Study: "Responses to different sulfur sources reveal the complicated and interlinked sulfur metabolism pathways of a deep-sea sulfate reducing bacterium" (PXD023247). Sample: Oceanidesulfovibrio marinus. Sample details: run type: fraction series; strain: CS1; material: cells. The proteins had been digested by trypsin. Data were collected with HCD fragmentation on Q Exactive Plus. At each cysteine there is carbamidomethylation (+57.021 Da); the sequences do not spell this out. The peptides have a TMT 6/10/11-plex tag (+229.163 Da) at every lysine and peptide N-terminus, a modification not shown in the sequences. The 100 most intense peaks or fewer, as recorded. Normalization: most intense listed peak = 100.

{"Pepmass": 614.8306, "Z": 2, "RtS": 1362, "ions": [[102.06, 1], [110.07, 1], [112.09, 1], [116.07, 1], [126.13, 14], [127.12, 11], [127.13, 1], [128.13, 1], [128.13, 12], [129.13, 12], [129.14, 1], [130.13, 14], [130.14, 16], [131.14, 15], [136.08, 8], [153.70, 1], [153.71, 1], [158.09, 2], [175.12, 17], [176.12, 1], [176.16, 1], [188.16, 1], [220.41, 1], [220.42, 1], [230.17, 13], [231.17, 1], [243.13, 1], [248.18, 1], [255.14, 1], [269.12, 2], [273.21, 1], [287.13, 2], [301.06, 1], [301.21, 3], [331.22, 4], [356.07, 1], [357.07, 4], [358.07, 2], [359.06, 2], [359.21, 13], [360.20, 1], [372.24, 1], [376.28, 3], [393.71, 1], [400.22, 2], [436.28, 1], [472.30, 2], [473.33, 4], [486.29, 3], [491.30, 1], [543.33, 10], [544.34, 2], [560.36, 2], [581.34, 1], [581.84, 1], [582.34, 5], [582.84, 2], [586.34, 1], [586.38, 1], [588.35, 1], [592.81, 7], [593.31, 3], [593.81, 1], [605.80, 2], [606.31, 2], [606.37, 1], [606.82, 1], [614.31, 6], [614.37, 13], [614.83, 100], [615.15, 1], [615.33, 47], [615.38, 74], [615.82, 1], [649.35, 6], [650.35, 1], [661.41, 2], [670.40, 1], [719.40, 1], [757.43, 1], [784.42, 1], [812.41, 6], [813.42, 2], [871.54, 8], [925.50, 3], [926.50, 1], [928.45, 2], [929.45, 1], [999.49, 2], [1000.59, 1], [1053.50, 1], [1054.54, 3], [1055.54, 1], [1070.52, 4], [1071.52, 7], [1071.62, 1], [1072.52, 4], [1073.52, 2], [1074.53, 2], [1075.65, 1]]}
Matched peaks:
- y1+ +R, 175.12
- y7+, 928.45
- b1+ +A, 301.21
- b2+ +A, 372.24
- b3+ +N, 486.29
- b4+ +Y, 649.35
- b5+ +Y, 812.41
- b6+ +L, 925.50
- b7+ +E, 1054.54
- y1-NH3+, 158.09
- y2-NH3+, 287.13
- y3-NH3+, 400.22
- a1+, 273.21
- a5+, 784.42
- precursor-NH3++, 606.31
- precursor++, 614.83
- imm(E), 102.06
- imm(R-NH3), 112.09
- imm(Y), 136.08
- whole tag, 230.17
- reporter ion, 126.13
- reporter ion, 127.12
- reporter ion, 127.13
- reporter ion, 128.13
- reporter ion, 128.13
- reporter ion, 129.13
- reporter ion, 129.14
- reporter ion, 130.13
- reporter ion, 130.14
- reporter ion, 131.14
- y1+ 13C, 176.12
- whole tag 13C, 231.17
- precursor-NH3++ 13C, 606.82
- precursor++ 13C, 615.33
- b4+ 13C, 650.35
- b5+ 13C, 813.42
- b6+ 13C, 926.50
- y7+ 13C, 929.45
- b7+ 13C, 1055.54
ID: AANYYLER
Chance of being right: 0.99
Not ruled out: none close
Modifications: only the fixed ones | Calculated monoisotopic mass: 1227.6451 Da | Precursor error: +1.3 ppm | Explained intensity: 59% | Precursor neutral mass: 1227.647 Da | Order not fixed by the main ion series: none